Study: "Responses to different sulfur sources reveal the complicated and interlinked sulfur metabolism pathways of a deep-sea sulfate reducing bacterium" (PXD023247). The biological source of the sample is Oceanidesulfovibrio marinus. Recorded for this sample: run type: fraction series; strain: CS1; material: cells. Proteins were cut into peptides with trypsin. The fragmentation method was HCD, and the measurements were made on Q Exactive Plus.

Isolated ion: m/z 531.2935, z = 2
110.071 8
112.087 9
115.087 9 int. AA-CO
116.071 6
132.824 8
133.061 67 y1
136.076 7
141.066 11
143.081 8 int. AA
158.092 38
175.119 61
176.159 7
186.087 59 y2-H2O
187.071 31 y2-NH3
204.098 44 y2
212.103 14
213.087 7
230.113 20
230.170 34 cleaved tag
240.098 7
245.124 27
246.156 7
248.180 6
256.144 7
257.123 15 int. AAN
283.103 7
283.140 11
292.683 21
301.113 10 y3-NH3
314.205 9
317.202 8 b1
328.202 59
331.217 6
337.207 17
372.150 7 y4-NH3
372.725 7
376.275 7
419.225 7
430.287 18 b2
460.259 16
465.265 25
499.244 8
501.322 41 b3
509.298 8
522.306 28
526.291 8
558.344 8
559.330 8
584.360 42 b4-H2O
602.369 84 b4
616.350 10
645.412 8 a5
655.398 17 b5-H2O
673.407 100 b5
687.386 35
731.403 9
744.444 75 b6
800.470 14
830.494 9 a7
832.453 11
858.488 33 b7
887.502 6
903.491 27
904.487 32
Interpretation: (+229.16)-SLATAANAN
Confidence: very strong, 99%
Molecular formula: C41[13C]4H77N12[15N]O16 | Theoretical neutral mass: 1060.5716 Da | Precursor error: +0.8 ppm | Matched intensity: 52% | Protein match: Outer membrane protein assembly factor BamA (bamA, A0A6P1ZCM2) | Residues: 94-102 | Taxon: Oceanidesulfovibrio marinus | Cleavage: one end was not made by the enzyme | Order taken from the database: none